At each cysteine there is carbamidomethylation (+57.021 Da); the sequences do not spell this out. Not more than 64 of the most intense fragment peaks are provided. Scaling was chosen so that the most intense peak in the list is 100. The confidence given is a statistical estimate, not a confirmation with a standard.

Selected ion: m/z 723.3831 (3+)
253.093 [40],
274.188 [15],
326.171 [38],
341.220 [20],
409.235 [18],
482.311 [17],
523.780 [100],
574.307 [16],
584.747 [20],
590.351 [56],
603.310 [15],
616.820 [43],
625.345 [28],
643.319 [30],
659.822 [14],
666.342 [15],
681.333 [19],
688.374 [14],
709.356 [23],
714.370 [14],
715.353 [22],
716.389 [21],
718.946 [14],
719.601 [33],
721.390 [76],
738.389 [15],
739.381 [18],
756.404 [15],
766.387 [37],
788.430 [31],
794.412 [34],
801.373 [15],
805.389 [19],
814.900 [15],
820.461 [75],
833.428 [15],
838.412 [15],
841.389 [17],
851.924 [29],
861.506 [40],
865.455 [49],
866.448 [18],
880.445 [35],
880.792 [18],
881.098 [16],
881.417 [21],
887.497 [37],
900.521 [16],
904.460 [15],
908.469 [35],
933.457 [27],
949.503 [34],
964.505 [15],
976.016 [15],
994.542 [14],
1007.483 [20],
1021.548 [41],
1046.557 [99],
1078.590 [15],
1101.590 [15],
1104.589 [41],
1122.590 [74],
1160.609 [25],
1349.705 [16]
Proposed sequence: NLLFHPDAITPEVMGSLSVK - 45%; or NLLFHPDALTPEVMGSLSVK - 45%
Mass alone cannot separate the I and L versions.
Fragment assignments under the best match:
523.78 y10^2
1046.56 y10
721.39 y7
820.46 y8
1122.59 b10
590.35 y6
1021.55 b9
1104.59 b10-H2O
326.17 int PEV
908.47 b8
949.50 y9
625.35 b5
341.22 b3
574.31 y11^2
666.34 b12-NH3^2

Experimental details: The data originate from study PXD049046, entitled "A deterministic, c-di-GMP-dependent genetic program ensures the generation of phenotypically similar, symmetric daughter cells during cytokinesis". The sample derives from Myxococcus xanthus. enzyme=trypsin. Acquisition details: instrument Orbitrap Exploris 480, fragmentation HCD.